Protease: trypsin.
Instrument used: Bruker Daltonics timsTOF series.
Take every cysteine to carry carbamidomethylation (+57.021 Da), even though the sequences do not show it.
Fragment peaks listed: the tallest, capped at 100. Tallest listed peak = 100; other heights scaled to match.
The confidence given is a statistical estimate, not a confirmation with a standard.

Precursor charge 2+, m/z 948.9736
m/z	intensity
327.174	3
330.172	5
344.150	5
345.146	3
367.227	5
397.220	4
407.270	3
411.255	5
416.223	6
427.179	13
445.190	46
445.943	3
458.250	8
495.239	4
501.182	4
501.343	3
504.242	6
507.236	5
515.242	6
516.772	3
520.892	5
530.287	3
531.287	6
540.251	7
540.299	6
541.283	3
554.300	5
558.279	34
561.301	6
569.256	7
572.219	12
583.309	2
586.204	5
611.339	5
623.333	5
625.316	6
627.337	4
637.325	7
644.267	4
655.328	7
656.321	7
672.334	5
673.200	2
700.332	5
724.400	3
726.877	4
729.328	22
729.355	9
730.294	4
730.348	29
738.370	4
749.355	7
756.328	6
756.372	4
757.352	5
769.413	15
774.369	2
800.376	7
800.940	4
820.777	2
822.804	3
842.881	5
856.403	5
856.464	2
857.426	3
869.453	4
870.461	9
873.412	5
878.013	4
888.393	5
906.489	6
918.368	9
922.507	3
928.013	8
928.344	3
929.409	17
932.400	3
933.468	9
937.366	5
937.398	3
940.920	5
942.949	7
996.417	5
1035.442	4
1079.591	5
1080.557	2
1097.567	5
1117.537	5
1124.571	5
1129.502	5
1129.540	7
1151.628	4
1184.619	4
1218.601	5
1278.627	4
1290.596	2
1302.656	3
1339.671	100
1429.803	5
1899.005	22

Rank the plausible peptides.
IDDTLPITVEAPEACPR (99%)

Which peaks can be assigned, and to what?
[(344.150, "b3"), (427.179, "b4-H2O"), (445.190, "b4"), (540.299, "int(PITVE)"), (558.279, "b5"), (611.339, "int(PITVEA)"), (627.337, "a6"), (637.325, "b6-H2O"), (655.328, "b6"), (726.877, "y13 2+"), (729.328, "y6"), (800.376, "y7"), (869.453, "b8"), (929.409, "y8"), (1097.567, "b10"), (1129.540, "y10"), (1339.671, "y12")]